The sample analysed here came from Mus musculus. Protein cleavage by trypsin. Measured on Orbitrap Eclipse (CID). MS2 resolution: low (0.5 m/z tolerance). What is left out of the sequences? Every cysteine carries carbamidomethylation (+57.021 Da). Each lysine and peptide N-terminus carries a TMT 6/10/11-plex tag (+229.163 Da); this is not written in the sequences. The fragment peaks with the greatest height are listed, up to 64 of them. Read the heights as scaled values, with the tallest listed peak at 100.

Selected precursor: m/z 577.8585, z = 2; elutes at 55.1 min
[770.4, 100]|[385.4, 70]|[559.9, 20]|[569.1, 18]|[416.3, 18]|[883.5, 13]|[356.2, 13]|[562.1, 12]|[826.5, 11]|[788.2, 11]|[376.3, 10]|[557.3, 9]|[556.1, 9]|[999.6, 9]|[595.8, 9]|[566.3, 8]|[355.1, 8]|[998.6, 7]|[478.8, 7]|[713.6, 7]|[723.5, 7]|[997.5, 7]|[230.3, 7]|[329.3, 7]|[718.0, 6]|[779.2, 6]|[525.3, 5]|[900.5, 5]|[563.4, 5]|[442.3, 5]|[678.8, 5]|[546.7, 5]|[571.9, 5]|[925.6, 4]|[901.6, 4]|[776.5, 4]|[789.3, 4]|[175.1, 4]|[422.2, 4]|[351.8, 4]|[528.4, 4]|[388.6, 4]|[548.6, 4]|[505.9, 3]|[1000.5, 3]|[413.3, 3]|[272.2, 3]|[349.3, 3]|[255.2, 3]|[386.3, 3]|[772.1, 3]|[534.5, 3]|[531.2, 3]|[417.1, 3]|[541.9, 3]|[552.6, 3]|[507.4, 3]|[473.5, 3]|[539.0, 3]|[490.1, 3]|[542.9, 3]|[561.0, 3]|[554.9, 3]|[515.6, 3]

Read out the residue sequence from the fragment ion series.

In neutral form, the 2+ precursor at m/z 577.8585 has a mass of 1153.702 Da.

y-ion series, C-terminus onward, starting at 19.018 (water plus a proton):
y1 175.1: +156.1 = R
y2 272.2: +97.1 = P
y3 385.4: +113.2 = L/I
y? 826.5: +441.1 = an open gap
From the end of the y ladder to the whole peptide (MH+): 328.2 = V with the terminal +229.16

Beginning at a proton (1.007), read the b ions from the N-terminus:
b1 329.3: +328.3 = V with the terminal +229.16
b2 442.3: +113.0 = L/I
b? 770.4: +328.1 = an open gap
b? 883.5: +113.1 = L/I
MH+ less water exceeds the last b ion by 253.2, corresponding to a gap that may be P + R (this step gives no order)

Combined: VL<gap 328.1>LPR. These steps give only the mass of each gap. L = Leu or Ile.

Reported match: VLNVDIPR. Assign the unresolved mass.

NVD weighs 328.138, for the gap of 328.1.
Total: 1153.702 Da calculated, 1153.702 Da from the precursor.

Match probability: 0.95
Interpreted peaks:
mz,ion
175.1,y1
272.2,y2
385.4,y3
826.5,y7
329.3,b1
442.3,b2
770.4,b5
883.5,b6
255.2,y2-NH3
528.4,a3
569.1,prec-H2O(2+)
386.3,y3 M+1